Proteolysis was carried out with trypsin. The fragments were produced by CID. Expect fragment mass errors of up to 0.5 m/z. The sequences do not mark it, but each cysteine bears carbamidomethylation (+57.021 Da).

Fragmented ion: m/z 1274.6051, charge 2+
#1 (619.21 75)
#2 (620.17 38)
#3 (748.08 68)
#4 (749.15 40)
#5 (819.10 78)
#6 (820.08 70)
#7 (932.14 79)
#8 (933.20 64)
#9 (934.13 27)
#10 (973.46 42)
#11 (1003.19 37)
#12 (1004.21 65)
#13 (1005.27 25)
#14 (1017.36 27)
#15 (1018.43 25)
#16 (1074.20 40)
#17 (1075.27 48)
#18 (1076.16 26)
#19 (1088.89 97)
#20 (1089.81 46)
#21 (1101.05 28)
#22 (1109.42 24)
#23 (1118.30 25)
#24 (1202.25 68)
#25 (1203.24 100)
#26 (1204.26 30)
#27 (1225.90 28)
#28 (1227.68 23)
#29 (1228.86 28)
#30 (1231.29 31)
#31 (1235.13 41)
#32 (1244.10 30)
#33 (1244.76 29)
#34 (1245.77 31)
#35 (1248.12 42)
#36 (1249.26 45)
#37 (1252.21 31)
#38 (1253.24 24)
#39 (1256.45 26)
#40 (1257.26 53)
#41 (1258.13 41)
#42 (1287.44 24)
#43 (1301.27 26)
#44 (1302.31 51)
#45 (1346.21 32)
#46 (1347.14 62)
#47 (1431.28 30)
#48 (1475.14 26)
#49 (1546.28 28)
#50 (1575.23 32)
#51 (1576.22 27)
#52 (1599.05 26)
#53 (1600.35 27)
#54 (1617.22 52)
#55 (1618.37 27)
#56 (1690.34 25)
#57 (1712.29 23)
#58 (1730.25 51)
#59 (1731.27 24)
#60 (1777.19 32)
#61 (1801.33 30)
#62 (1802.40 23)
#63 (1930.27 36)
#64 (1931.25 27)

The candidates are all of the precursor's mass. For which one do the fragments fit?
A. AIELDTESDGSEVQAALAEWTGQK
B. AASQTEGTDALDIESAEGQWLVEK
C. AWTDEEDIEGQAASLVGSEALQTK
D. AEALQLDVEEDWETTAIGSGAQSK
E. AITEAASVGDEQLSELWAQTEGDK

Option A, AIELDTESDGSEVQAALAEWTGQK.

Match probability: 99%
Fragment assignments:
y8	932.14
y7	819.10
y5	619.21
y6	748.08
y11	1202.25
y19^2	1004.21
y6 isotope	749.15
y10	1074.20
y5 isotope	620.17
y9	1003.19
b13	1346.21
y12	1301.27
b11	1118.30